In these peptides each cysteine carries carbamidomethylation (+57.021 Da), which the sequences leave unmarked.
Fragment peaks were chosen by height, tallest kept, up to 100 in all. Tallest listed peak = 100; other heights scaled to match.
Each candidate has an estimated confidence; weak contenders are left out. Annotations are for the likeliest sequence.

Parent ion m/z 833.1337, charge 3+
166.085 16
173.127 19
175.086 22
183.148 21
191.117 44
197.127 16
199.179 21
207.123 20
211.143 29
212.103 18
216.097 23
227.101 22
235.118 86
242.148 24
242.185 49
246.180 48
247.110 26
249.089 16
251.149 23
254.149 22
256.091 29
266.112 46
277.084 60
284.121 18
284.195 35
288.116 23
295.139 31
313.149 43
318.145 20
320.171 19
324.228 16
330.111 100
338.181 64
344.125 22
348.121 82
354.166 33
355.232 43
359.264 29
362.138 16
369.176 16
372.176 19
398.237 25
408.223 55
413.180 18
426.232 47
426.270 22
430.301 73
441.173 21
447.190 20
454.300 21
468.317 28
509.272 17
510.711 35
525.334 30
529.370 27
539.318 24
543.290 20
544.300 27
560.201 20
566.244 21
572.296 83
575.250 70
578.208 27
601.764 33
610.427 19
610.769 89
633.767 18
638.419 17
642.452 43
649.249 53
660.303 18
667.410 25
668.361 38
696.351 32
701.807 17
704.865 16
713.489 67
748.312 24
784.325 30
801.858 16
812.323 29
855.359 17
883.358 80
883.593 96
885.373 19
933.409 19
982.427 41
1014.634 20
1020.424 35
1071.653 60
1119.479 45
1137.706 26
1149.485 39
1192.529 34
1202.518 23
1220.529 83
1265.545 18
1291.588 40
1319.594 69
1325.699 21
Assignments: y2 at 246.180, y3 at 359.264, y4 at 430.301, y5 at 529.370, y6 at 642.452, y7 at 713.489, y9 at 883.593, y10 at 1014.634, y11 at 1071.653, b2 at 242.185, b7 at 667.410, b14 at 1325.699, b15-18^2 at 704.865
Possible peptides: {"LKPGGTIIEGTSGNTGMGLALVAIVK": "90%"}
Elemental formula: C110H193N29O34S | Precursor error: -7.7 ppm | Explained intensity: 17% | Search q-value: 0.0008 | Measured neutral mass: 2496.379 Da

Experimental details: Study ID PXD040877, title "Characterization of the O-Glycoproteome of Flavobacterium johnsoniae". Origin (species): Flavobacterium johnsoniae UW101. The proteins had been digested by trypsin. Spectrometer: Orbitrap Fusion Lumos.